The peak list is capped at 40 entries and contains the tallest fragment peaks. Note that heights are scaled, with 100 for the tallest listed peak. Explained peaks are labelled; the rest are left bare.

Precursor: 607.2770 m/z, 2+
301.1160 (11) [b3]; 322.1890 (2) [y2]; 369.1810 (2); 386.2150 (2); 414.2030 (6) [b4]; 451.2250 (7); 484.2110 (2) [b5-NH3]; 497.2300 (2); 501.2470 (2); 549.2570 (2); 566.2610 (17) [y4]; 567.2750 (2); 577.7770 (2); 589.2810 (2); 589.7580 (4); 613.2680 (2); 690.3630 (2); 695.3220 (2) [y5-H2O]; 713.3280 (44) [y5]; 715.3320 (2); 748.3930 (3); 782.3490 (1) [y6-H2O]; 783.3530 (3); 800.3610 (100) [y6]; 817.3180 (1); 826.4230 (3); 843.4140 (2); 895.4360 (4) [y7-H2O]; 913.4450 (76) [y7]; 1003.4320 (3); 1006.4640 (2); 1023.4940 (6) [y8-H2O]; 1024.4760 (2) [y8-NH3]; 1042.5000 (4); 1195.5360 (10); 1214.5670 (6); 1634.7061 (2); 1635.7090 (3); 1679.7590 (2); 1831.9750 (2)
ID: DGQLSFDEFR (99%)
Intensity explained: 78%; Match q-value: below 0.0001; Observed mass: 1212.539 Da

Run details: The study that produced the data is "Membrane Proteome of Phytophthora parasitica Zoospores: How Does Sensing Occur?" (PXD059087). Taxonomy: Phytophthora nicotianae. Sample conditions: material: zoospore flagella membrane fraction; time: zoospore stage; medium: V8 liquid medium, then 2% water agar for 7 days, zoospores released in water; extract: membrane-enriched (Mem-PER), SDS-PAGE gel band in-gel tryptic digest. Proteolytic enzyme: trypsin. Instrument: timsTOF Pro.